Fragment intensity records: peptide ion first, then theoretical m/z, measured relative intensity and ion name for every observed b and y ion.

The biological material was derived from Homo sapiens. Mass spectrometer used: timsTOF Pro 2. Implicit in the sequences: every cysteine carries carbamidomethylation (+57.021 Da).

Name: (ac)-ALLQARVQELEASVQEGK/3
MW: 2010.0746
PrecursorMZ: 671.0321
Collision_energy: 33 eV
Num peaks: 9
647.336 460 y6
647.362 279 b11^2
658.838 543 y12^2
772.407 335 y14^2
836.437 595 y15^2
892.979 758 y16^2
904.481 367 b16^2
949.521 999 y17^2
1316.669 428 y12

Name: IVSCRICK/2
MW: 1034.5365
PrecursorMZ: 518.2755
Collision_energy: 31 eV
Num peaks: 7
576.329 239 y4
616.324 325 b5
729.408 81 b6
736.359 169 y5
823.391 999 y6
889.438 53 b7
922.460 114 y7

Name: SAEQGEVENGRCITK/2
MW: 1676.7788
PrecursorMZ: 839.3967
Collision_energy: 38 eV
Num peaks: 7
248.160 999 y2
416.178 453 b4
677.376 393 y5
944.396 349 b9
977.483 453 y8
1262.616 262 y11
1430.633 693 b13

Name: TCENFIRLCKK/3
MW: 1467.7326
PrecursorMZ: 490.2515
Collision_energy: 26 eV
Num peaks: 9
262.086 593 b2
409.257 941 y6^2
482.792 716 y7^2
548.323 464 y4
604.334 677 y9^2
684.350 999 y10^2
704.424 419 y5
817.508 606 y6
1207.662 670 y9

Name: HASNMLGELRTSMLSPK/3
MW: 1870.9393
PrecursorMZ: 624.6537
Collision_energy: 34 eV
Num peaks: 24
244.166 814 y2
331.198 404 y3
382.205 62 y7^2
410.178 725 b4
444.282 130 y4
516.797 390 y9^2
541.219 841 b5
575.322 383 y5
581.318 999 y10^2
605.803 917 b11^2
649.320 897 b12^2
654.303 520 b6
714.840 678 b13^2
731.891 739 y13^2
763.402 903 y7
771.382 766 b14^2
814.898 575 b15^2
832.429 828 y15^2
840.367 486 b8
863.424 561 b16^2
867.948 931 y16^2
919.503 192 y8
1032.587 137 y9
1218.651 698 y11

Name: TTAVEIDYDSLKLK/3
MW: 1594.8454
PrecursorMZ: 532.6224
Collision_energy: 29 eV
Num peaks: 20
274.140 214 b3
352.221 542 y6^2
373.208 871 b4
388.292 500 y3
433.753 999 y7^2
491.266 321 y8^2
501.376 671 y4
502.251 507 b5
588.408 385 y5
612.330 863 y10^2
661.864 692 y11^2
697.382 763 y12^2
703.435 421 y6
730.362 442 b7
747.906 906 y13^2
866.498 657 y7
893.425 200 b8
981.525 599 y8
1094.609 663 y9
1223.652 207 y10

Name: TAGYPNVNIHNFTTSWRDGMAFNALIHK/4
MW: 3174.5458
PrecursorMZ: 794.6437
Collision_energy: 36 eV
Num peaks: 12
230.114 845 b3
284.172 615 y2
393.177 873 b4
490.230 559 b5
695.420 440 y6
779.901 650 y13^2
823.417 999 y14^2
924.465 559 y16^2
930.468 831 b9
1055.020 622 y18^2
1123.550 664 y19^2
1237.113 943 y21^2

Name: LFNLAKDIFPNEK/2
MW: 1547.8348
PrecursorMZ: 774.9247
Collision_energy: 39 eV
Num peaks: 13
276.155 653 y2
487.251 999 y4
488.287 926 b4
634.320 709 y5
747.404 685 y6
802.446 97 b7
862.430 411 y7
915.530 725 b8
990.525 935 y8
1061.563 491 y9
1062.598 81 b9
1174.647 314 y10
1288.690 242 y11

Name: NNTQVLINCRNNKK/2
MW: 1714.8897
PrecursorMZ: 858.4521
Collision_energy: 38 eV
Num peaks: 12
330.141 727 b3
458.199 983 b4
557.268 999 b5
659.395 551 y5
670.352 480 b6
783.436 336 b7
819.425 536 y6
897.479 416 b8
933.468 424 y7
1046.552 160 y8
1159.636 464 y9
1258.705 392 y10

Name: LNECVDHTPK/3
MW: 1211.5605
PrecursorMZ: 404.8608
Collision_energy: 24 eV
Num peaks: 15
244.166 68 y2
345.213 154 y3
348.687 245 y6^2
357.177 205 b3
428.703 999 y7^2
482.272 159 y4
493.224 401 y8^2
517.208 216 b4
533.735 381 b9^2
550.245 879 y9^2
597.299 615 y5
696.367 606 y6
731.303 159 b6
856.398 535 y7
985.441 63 y8

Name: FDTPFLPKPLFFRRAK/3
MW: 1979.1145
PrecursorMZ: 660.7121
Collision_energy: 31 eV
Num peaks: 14
263.103 443 b2
339.214 416 y5^2
364.150 39 b3
461.203 486 b4
517.817 358 y8^2
581.864 330 y9^2
630.390 999 y10^2
686.932 665 y11^2
721.356 89 b6
760.467 451 y12^2
808.993 533 y13^2
859.517 393 y14^2
917.030 435 y15^2
917.512 490 b15^2

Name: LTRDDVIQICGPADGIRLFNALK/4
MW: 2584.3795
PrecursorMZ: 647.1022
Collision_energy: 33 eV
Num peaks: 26
301.151 626 b5^2
431.269 246 y7^2
445.277 483 y4
471.256 357 b8^2
516.322 298 y9^2
527.798 415 b9^2
573.835 143 y10^2
592.345 337 y5
601.294 564 b5
657.880 243 y12^2
686.391 999 y13^2
700.362 661 b6
766.406 710 y14^2
806.393 165 b15^2
813.446 311 b7
822.948 759 y15^2
862.935 324 b16^2
886.977 146 y16^2
941.505 460 b8
943.519 234 y17^2
974.615 84 y8
1031.636 114 y9
1054.589 266 b9
1146.663 272 y10
1271.641 126 b11
1371.774 78 y13

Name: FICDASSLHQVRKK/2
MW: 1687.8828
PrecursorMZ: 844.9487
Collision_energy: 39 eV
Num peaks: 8
421.190 960 b3
658.436 596 y5
795.495 711 y6
995.611 653 y8
1031.462 86 b9
1082.643 807 y9
1153.680 999 y10
1258.589 672 b11

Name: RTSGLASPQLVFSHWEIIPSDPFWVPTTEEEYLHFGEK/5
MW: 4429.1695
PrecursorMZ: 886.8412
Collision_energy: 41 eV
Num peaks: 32
276.155 697 y2
402.210 627 b4
449.741 999 b9^2
480.245 865 y4
515.294 372 b5
586.331 959 b6
617.304 441 y5
640.793 476 y10^2
673.363 575 b7
691.317 842 y11^2
741.841 546 y12^2
790.367 761 y13^2
834.436 854 b15^2
839.902 981 y14^2
893.452 470 y7
898.474 616 b9
898.958 540 b16^2
932.941 621 y15^2
955.500 511 b17^2
1006.475 482 y16^2
1012.042 987 b18^2
1055.002 633 y17^2
1104.084 378 b20^2
1110.627 604 b11
1112.515 633 y18^2
1151.537 511 y9
1161.598 761 b21^2
1204.558 685 y20^2
1210.124 221 b22^2
1283.658 273 b23^2
1376.698 656 b24^2
1579.728 366 y13